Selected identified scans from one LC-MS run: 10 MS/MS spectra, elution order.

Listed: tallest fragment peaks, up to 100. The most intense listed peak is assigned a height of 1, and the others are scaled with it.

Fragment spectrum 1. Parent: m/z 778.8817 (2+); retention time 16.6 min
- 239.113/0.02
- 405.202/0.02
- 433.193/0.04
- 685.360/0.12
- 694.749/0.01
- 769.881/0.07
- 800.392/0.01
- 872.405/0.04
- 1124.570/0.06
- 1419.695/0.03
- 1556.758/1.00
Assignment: HTGHPLNDPEVNAR [90%]
PTMs: none
Calculated mass: 1555.7492 Da
Backbone bonds with an ion: 5 of 13
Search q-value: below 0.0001
Source protein: Isoleucine--tRNA ligase (ileS, Q9AAA5)
Organism: Caulobacter vibrioides
Precursor neutral mass: 1555.749 Da
Explained peaks: [(239.11, "b2"), (433.19, "b4"), (685.36, "y6"), (769.88, "parent-H2O 2+"), (800.39, "y7"), (872.41, "b8"), (1124.57, "y10"), (1419.70, "y13"), (1556.76, "parent")]

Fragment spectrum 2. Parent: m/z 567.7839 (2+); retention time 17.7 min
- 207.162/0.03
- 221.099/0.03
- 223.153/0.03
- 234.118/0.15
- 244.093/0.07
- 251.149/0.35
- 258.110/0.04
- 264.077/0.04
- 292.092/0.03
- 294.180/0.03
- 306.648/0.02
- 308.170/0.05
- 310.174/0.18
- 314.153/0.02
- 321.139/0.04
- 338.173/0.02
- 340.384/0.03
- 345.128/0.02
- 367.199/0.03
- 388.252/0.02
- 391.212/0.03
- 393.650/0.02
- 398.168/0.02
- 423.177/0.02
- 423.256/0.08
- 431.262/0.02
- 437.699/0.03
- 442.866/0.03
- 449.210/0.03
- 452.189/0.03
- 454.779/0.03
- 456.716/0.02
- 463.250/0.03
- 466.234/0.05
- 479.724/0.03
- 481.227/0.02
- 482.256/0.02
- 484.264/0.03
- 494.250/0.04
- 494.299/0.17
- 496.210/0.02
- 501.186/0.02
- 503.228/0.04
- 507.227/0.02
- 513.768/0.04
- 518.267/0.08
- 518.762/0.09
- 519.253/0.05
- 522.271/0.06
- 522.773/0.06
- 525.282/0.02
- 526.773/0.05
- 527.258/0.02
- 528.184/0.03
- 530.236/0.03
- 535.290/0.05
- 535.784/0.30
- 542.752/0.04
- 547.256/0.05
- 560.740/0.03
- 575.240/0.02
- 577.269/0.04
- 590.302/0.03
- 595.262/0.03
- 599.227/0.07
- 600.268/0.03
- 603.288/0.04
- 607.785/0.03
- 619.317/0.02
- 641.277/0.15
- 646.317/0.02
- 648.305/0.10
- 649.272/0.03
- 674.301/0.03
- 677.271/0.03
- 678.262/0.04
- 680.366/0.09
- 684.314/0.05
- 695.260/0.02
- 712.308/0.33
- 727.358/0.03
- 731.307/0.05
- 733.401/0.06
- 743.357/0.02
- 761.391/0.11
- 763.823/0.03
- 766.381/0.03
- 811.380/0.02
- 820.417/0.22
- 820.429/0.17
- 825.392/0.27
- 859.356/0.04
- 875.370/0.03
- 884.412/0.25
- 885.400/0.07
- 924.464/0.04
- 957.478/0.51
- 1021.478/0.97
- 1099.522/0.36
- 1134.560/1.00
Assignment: LHGM[Oxidation]GEALYK [99%]
PTMs: oxidation on M4
Calculated mass: 1133.5539 Da
Backbone bonds with an ion: 7 of 9
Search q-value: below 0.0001
Source protein: Bifunctional protein PutA (putA, A0A0H3C5Q1)
Organism: Caulobacter vibrioides
Precursor neutral mass: 1133.553 Da
Explained peaks: [(223.15, "a2"), (251.15, "b2"), (258.11, "int(GEA)"), (308.17, "b3"), (310.17, "y2"), (321.14, "b6 2+"), (423.26, "y3"), (494.30, "y4"), (535.78, "parent-CH4SO 2+"), (577.27, "b6-CH4SO"), (641.28, "b6"), (648.31, "b7-CH4SO"), (680.37, "y6"), (684.31, "a7"), (712.31, "b7"), (761.39, "b8-CH4SO"), (820.42, "y8-CH4SO"), (825.39, "b8"), (884.41, "y8"), (957.48, "y9-CH4SO"), (1021.48, "y9"), (1134.56, "parent")]

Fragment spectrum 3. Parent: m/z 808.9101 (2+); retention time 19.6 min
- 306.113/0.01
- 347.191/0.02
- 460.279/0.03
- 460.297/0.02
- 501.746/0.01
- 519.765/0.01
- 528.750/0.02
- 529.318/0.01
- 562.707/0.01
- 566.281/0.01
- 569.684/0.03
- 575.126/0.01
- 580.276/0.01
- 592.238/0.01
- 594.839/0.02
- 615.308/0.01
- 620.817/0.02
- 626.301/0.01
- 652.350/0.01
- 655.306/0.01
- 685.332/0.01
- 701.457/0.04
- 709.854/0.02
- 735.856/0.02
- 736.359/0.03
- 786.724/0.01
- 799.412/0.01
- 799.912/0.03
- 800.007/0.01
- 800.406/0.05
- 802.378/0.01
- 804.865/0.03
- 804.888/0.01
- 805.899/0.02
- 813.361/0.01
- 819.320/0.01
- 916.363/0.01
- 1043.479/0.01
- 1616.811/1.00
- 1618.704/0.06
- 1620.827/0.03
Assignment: TPDDDTRDKLIAEK [90%]
PTMs: none
Calculated mass: 1615.8053 Da
Backbone bonds with an ion: 7 of 13
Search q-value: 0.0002
Source protein: Bifunctional protein PutA (putA, A0A0H3C5Q1)
Organism: Caulobacter vibrioides
Precursor neutral mass: 1615.806 Da
Explained peaks: [(347.19, "y3"), (460.28, "y4"), (594.84, "y10 2+"), (652.35, "y11 2+"), (701.46, "y6"), (709.85, "y12 2+"), (735.86, "b13 2+"), (736.36, "b13 2+ M+1"), (799.91, "parent-H2O 2+"), (800.41, "parent-NH3 2+"), (916.36, "b8"), (1616.81, "parent")]

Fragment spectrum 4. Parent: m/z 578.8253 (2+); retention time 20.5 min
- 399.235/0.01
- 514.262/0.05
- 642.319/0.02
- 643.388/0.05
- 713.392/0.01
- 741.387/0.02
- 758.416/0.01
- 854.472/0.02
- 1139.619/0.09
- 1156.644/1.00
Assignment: RLEDAGVIQR [90%]
PTMs: none
Calculated mass: 1155.6360 Da
Backbone bonds with an ion: 5 of 9
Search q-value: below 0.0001
Source protein: Lrp-family transcriptional regulator (CCNA_03281, A0A0H3CCW8)
Organism: Caulobacter vibrioides
Precursor neutral mass: 1155.636 Da
Explained peaks: [(399.24, "b3"), (514.26, "b4"), (642.32, "b6"), (643.39, "y6"), (713.39, "a7"), (741.39, "b7"), (758.42, "y7"), (854.47, "b8"), (1156.64, "parent")]

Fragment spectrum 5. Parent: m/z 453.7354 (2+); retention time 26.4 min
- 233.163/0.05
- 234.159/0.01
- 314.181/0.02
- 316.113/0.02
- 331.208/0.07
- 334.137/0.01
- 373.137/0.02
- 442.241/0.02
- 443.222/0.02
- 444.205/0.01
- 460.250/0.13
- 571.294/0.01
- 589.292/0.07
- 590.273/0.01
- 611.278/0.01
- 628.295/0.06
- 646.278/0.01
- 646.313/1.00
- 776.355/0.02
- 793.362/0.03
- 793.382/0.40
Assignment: LFGEEGVR [99%]
PTMs: none
Calculated mass: 905.4607 Da
Backbone bonds with an ion: 5 of 7
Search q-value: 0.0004
Source protein: 2-dehydro-3-deoxygluconokinase (CCNA_01563, A0A0H3C7R2)
Organism: Caulobacter vibrioides
Precursor neutral mass: 905.456 Da
Explained peaks: [(233.16, "a2"), (314.18, "y3-NH3"), (316.11, "int(GEE)"), (331.21, "y3"), (334.14, "int(FGE)"), (373.14, "int(GEEG)"), (442.24, "y4-H2O"), (443.22, "y4-NH3"), (460.25, "y4"), (589.29, "y5"), (646.31, "y6"), (776.36, "y7-NH3"), (793.38, "y7")]

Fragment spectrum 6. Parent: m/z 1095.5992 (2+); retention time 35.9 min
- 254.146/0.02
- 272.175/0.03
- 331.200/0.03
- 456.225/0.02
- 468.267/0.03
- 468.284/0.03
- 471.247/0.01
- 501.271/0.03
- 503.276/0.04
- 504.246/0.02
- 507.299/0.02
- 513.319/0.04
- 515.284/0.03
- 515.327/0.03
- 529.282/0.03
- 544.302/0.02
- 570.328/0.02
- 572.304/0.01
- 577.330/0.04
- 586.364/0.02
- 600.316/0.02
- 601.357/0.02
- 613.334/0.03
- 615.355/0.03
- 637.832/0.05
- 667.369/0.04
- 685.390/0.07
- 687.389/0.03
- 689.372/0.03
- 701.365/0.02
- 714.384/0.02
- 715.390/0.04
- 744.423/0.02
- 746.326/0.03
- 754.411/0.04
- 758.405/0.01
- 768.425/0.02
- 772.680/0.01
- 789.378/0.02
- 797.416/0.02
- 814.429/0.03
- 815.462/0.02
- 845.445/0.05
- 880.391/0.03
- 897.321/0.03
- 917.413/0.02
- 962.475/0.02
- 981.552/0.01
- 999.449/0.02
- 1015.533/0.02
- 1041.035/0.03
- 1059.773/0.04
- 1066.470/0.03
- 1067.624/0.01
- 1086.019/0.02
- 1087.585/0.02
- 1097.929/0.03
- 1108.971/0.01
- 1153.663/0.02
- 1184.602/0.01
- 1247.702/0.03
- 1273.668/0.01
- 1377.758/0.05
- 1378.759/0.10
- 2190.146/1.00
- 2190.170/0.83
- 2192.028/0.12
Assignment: ISAAVTAAQPAGPPLSASSLQPR [90%]
PTMs: none
Calculated mass: 2189.1804 Da
Backbone bonds with an ion: 8 of 22
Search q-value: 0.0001
Source protein: PAS-containing EAL phosphodiesterase (CCNA_01140, A0A0H3C782)
Organism: Caulobacter vibrioides
Precursor neutral mass: 2189.184 Da
Explained peaks: [(254.15, "b3-H2O"), (272.18, "y2"), (513.32, "y4"), (667.37, "b8-H2O"), (685.39, "b8"), (687.39, "y6"), (689.37, "y14 2+"), (758.41, "y7"), (845.45, "y8"), (981.55, "b11"), (1377.76, "y14")]

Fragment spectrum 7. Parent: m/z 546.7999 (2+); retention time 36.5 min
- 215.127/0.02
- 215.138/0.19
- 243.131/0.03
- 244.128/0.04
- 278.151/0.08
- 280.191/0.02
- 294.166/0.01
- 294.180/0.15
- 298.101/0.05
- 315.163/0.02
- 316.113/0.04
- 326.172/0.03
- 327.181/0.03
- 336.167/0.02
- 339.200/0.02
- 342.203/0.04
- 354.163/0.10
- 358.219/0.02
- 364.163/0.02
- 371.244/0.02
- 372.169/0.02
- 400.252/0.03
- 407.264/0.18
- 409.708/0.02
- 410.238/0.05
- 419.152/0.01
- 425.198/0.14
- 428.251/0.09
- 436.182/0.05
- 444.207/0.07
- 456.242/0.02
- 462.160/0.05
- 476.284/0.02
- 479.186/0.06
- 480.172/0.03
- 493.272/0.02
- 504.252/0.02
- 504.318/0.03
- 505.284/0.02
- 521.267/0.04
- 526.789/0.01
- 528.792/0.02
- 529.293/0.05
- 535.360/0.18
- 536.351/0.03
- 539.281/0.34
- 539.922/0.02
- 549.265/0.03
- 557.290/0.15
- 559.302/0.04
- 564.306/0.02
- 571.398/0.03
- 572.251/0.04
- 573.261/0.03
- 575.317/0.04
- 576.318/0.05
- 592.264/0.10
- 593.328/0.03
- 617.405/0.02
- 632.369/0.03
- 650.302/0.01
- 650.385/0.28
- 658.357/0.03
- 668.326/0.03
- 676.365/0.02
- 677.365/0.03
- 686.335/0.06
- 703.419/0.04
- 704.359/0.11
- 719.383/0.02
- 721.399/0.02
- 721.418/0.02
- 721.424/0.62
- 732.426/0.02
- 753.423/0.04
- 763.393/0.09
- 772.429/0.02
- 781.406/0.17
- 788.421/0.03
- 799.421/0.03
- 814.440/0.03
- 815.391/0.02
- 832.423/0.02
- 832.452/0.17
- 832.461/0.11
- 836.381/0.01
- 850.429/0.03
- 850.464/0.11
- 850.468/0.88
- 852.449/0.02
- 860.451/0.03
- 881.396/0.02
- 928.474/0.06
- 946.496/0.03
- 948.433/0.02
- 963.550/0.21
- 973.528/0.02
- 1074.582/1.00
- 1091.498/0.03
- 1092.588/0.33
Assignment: IEEAAVVYAK [90%]
PTMs: none
Calculated mass: 1091.5863 Da
Backbone bonds with an ion: 4 of 9
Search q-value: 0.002
Source protein: NAD-dependent formate dehydrogenase alpha subunit (CCNA_01301, A0A0H3C930)
Organism: Caulobacter vibrioides
Precursor neutral mass: 1091.585 Da
Explained peaks: [(215.14, "a2"), (243.13, "b2"), (354.16, "b3-H2O"), (425.20, "b4-H2O"), (650.39, "y6"), (721.42, "y7"), (832.46, "y8-H2O"), (850.47, "y8"), (928.47, "b9-H2O"), (946.50, "b9"), (1092.59, "parent")]

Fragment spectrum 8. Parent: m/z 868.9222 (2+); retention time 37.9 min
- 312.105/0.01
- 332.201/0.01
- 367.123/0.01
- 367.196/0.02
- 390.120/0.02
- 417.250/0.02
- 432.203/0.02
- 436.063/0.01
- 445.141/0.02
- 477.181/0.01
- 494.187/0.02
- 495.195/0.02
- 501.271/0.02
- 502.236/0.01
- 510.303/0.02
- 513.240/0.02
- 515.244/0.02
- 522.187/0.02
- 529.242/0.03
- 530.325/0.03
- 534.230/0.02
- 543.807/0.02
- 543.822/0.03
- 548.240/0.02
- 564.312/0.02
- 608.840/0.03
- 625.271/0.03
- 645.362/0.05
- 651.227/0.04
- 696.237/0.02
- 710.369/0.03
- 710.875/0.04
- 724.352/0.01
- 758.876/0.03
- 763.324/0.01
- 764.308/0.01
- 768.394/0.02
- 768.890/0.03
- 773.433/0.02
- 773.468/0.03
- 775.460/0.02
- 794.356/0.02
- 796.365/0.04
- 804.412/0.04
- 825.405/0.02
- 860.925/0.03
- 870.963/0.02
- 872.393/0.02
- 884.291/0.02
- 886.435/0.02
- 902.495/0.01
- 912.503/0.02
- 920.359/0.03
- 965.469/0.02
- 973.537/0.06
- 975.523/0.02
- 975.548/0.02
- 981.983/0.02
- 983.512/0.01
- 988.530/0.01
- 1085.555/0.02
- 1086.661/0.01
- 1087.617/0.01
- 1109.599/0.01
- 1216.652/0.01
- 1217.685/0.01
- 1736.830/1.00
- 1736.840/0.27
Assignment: SDDGFEIAEKDLELR [90%]
PTMs: none
Calculated mass: 1735.8265 Da
Backbone bonds with an ion: 9 of 14
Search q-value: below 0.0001
Source protein: ATP-dependent DNA helicase recG (recG, A0A0H3C9J8)
Organism: Caulobacter vibrioides
Precursor neutral mass: 1735.830 Da
Explained peaks: [(417.25, "y3"), (494.19, "a5"), (522.19, "b5"), (530.33, "y4"), (543.81, "y9 2+"), (645.36, "y5"), (651.23, "b6"), (710.37, "y12 2+"), (710.88, "y12 2+ M+1"), (758.88, "y13-H2O 2+"), (764.31, "b7"), (825.41, "y14 2+"), (902.50, "y7"), (973.54, "y8"), (1736.83, "parent")]

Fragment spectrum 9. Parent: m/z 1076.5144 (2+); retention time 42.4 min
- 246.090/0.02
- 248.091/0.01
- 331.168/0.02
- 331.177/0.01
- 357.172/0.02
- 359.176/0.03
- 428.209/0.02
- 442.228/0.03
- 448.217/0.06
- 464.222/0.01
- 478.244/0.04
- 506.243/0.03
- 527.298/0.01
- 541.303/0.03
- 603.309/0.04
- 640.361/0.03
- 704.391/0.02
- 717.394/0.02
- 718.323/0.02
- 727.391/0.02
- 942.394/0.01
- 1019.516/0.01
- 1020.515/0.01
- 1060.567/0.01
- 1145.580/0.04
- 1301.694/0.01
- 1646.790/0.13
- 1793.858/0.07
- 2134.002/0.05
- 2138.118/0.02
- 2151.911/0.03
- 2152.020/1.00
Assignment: MGGLFPDWTQSIDNMSKPK [90%]
PTMs: none
Calculated mass: 2151.0129 Da
Backbone bonds with an ion: 5 of 18
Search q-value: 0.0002
Source protein: Potassium binding protein Kbp (CCNA_02779, A0A0H3C9Z0)
Organism: Caulobacter vibrioides
Precursor neutral mass: 2151.014 Da
Explained peaks: [(246.09, "b3"), (359.18, "b4"), (506.24, "b5"), (718.32, "b7"), (1019.52, "y9"), (1020.52, "y9 M+1"), (1646.79, "y14"), (1793.86, "y15"), (2152.02, "parent")]

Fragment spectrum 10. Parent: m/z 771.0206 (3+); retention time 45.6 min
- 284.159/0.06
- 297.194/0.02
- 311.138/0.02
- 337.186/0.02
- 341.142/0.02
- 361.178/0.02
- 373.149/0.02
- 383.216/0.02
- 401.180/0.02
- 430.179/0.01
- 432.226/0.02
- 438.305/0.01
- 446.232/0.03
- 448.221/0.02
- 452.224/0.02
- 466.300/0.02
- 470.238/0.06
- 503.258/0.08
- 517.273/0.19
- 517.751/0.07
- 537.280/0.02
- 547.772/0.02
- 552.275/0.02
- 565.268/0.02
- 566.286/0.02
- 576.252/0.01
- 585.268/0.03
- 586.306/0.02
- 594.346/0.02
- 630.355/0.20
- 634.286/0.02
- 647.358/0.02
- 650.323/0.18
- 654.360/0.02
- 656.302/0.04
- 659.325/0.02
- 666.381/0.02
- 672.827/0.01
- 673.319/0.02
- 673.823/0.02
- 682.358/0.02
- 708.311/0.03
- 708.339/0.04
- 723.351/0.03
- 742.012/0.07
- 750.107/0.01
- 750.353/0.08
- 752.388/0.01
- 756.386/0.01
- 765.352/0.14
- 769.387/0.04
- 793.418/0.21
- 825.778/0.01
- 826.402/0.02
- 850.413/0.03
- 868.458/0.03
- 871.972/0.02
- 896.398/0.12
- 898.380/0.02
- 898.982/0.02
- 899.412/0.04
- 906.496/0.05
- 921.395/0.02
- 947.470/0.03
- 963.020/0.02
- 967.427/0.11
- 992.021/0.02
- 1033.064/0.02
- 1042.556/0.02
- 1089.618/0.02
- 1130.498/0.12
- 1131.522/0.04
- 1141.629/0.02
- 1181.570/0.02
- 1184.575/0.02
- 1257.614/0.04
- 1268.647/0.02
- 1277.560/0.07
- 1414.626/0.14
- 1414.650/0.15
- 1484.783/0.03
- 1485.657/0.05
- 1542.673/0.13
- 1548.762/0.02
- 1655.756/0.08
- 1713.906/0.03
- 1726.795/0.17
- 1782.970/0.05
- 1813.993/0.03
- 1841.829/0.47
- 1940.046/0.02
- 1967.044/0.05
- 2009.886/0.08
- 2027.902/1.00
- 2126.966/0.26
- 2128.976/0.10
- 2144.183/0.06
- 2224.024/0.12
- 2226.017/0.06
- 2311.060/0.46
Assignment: SPVWDALGAHFYAMDFAAADR [99%]
PTMs: none
Calculated mass: 2310.0528 Da
Backbone bonds with an ion: 18 of 20
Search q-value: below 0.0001
Source protein: Arginine N-succinyltransferase, beta chain (CCNA_00617, A0A0H3C7E0)
Organism: Caulobacter vibrioides
Precursor neutral mass: 2310.040 Da
Explained peaks: [(284.16, "b3"), (311.14, "int(FY)"), (361.18, "y3"), (373.15, "int(WDA)"), (401.18, "int(VWD)"), (432.23, "y4"), (452.22, "b4-H2O"), (470.24, "b4"), (503.26, "y5"), (517.75, "b10 2+"), (585.27, "b5"), (650.32, "y6"), (656.30, "b6"), (672.83, "b12 2+"), (682.36, "int(PVWDAL)"), (708.34, "b13 2+"), (742.01, "y20 3+"), (765.35, "y7"), (769.39, "b7"), (826.40, "b8"), (896.40, "y8"), (967.43, "y9"), (1130.50, "y10"), (1181.57, "b11"), (1277.56, "y11"), (1414.63, "y12"), (1485.66, "y13"), (1542.67, "y14"), (1655.76, "y15"), (1726.80, "y16"), (1841.83, "y17"), (2009.89, "y18-H2O"), (2027.90, "y18"), (2126.97, "y19"), (2224.02, "y20"), (2311.06, "parent")]

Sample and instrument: Sample from Caulobacter vibrioides NA1000. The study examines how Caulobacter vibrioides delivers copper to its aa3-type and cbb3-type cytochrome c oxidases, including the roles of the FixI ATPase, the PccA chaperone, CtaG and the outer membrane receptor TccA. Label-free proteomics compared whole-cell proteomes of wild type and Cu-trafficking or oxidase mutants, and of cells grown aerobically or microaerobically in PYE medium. The proteins had been digested by trypsin. What were the spectra measured on? timsTOF Pro.